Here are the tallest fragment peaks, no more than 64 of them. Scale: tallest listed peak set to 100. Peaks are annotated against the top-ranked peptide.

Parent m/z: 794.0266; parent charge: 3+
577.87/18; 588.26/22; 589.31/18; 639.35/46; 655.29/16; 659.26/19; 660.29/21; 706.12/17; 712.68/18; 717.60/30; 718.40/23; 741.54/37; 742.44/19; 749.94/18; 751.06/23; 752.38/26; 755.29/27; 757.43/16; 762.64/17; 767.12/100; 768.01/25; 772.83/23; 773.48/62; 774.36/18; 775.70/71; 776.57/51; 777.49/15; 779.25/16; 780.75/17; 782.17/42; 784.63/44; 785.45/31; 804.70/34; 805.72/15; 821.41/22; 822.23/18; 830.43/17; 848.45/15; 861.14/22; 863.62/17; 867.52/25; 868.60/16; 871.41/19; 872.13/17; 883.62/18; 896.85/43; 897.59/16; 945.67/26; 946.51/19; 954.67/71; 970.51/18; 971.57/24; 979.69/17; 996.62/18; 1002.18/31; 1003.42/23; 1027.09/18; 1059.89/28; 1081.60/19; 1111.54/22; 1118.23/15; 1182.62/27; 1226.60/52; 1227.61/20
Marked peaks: [(639.35, "y5"), (752.38, "y6 +I"), (867.52, "y7 +D"), (996.62, "y8 +E"), (1111.54, "y9 +D"), (1226.60, "y10 +D"), (775.70, "y13²⁺ +PNI"), (804.70, "y14²⁺ +G"), (896.85, "y16²⁺ +GQ"), (954.67, "y17²⁺ +N[Deamidated]"), (588.26, "b5"), (773.48, "b7 +GQ"), (830.43, "b8 +G"), (577.87, "b11²⁺ +PNI"), (757.43, "b14²⁺ +DDE"), (871.41, "b16²⁺ +DI"), (979.69, "b18²⁺ +DT"), (774.36, "b7 13C"), (1227.61, "y10 13C")]
Best hit: ETEIN[Deamidated]GQGPNIDDEDIDTLYK
Conf.: fairly high
Mods: deamidation on N5 | Molecular formula: C100H154N24O43 | Monoisotopic mass: 2379.0602 Da | Mass error: -0.9 ppm | Explained intensity: 36% | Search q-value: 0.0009 | Organism: Clostridioides difficile | Neutral mass: 2379.058 Da | Residues whose order the peaks leave open: E1-I4, G6-Q7, P9-I11, D17-T18, L19-K21

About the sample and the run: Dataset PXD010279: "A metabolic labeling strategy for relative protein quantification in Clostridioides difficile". Species: Clostridioides difficile 630. Sample details: strain: 630Δerm; material: cells; extract: cytosolic protein fraction; medium: brain heart infusion (BHI) complex medium; time: late exponential phase; internal standard: 15N-labelled cells grown on 15N-CDCM. Cleaved with trypsin. Fragment spectra were generated by CID and measured on LTQ Orbitrap Velos. MS2 resolution: low (0.5 m/z tolerance).